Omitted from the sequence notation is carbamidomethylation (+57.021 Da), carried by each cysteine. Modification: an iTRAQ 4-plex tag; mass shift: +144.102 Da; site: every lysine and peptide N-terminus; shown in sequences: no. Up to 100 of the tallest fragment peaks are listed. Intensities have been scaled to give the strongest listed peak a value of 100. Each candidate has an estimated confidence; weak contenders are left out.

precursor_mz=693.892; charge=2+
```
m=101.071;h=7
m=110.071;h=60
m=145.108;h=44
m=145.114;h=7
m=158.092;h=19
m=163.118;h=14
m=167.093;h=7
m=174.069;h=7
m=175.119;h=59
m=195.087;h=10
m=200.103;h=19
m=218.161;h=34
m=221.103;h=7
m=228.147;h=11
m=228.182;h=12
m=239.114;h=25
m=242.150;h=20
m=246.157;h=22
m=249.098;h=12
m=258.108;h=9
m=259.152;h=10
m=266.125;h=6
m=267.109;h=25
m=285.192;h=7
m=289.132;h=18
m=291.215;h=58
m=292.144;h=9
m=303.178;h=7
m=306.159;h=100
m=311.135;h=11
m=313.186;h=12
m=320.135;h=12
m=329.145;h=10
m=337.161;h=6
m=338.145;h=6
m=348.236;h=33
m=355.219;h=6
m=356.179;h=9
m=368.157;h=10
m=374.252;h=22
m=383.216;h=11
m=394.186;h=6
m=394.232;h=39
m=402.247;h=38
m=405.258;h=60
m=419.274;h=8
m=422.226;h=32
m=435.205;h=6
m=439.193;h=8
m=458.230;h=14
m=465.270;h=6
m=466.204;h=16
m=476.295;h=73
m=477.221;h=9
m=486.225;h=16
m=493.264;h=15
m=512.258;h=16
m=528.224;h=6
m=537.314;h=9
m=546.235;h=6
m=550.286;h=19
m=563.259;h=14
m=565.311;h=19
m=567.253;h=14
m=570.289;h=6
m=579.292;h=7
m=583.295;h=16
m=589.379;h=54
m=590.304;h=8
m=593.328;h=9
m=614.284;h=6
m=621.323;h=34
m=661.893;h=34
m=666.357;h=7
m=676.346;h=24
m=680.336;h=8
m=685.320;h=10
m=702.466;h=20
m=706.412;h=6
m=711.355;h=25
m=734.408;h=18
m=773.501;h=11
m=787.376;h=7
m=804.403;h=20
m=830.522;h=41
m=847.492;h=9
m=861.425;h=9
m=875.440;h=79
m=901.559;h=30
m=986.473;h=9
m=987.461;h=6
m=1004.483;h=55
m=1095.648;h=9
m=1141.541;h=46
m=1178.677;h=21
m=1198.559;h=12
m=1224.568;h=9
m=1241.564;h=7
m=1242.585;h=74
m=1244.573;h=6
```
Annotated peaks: 110.071 -> immonium H | 145.108 -> whole tag | 200.103 -> internal-AGA | 242.150 -> internal-GAI | 266.125 -> internal-GHA | 291.215 -> y1 | 292.144 -> b1 | 313.186 -> internal-AGAI | 337.161 -> internal-HAGA | 348.236 -> y2 | 405.258 -> y3 | 422.226 -> b3-CH4SO | 458.230 -> a3 | 476.295 -> y4 | 486.225 -> b3 | 493.264 -> b4-CH4SO | 550.286 -> b5-CH4SO | 589.379 -> y5 | 614.284 -> b5 | 621.323 -> b6-CH4SO | 661.893 -> p-CH4SO 2+ | 685.320 -> b6 | 702.466 -> y6 | 734.408 -> b7-CH4SO | 773.501 -> y7 | 830.522 -> y8 | 847.492 -> b8-CH4SO | 901.559 -> y9 | 1095.648 -> y11
Ranked matches:
1) M[Oxidation]GHAGAIIAGGK (99%)
Formula: C54[13C]6H103N17[15N]2O16S
Monoisotopic mass: 1385.7693 Da
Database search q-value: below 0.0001
Protein match: Succinate--CoA ligase [ADP/GDP-forming] subunit alpha, mitochondrial (Suclg1, Q9WUM5)
Position in protein: 297-308
Organism: Mus musculus
Measured neutral mass: 1385.769 Da

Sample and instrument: Taxon: Mus musculus. Experimental condition: material: sperm; itraq mix: Cmtm4 knockout and wild type. Enzymatic digestion was performed using trypsin. Source instrument: Q Exactive.